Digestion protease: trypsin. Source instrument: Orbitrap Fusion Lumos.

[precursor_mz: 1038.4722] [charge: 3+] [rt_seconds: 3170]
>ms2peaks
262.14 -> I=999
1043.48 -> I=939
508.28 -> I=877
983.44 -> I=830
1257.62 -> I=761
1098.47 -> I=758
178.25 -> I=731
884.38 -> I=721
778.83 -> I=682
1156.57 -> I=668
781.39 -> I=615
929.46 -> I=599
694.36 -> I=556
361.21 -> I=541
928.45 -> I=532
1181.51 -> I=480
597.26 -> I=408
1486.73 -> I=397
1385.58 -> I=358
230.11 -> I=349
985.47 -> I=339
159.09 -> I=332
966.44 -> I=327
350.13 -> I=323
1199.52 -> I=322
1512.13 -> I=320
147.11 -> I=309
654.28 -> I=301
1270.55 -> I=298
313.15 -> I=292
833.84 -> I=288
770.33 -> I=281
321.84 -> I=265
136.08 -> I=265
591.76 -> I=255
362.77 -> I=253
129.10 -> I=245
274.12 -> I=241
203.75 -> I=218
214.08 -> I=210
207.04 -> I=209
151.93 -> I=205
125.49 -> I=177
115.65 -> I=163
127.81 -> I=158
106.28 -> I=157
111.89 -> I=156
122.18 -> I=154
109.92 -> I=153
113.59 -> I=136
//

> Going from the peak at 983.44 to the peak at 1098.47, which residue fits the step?
The gap comes to 115.03. The residue that fits is aspartate (D), residue mass 115.03.

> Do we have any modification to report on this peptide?
Yes, it is modified: deamidation on N1.

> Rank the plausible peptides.
  N[+0.9840]SLSGHGTEVDTADNGATQTLDFSWFVDK (0.90)

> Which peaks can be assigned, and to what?
mz,ion
262.14,y2
1043.48,y8
508.28,y4
983.44,b10
1257.62,y10
1098.47,b11
884.38,b9
778.83,b16^2
1156.57,y9
781.39,y6
929.46,y7 isotope
694.36,y5
361.21,y3
928.45,y7
1181.51,b12-H2O
597.26,b6
1486.73,y12
1385.58,b14
230.11,int. TQ
159.09,imm W
350.13,int. DFS
1199.52,b12
147.11,y1
654.28,b7
1270.55,b13
129.10,y1-H2O
274.12,int. SW

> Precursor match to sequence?
Calc. m/z 1038.4705, error +1.6 ppm.

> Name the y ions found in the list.
y1, y2, y3, y4, y5, y6, y7, y8, y9, y10 and y12.

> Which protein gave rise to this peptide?
Lipoprotein (CUC04_01965, A0A2G9IEV3), residues 140 to 168 (other genes whose proteins hold it: 10).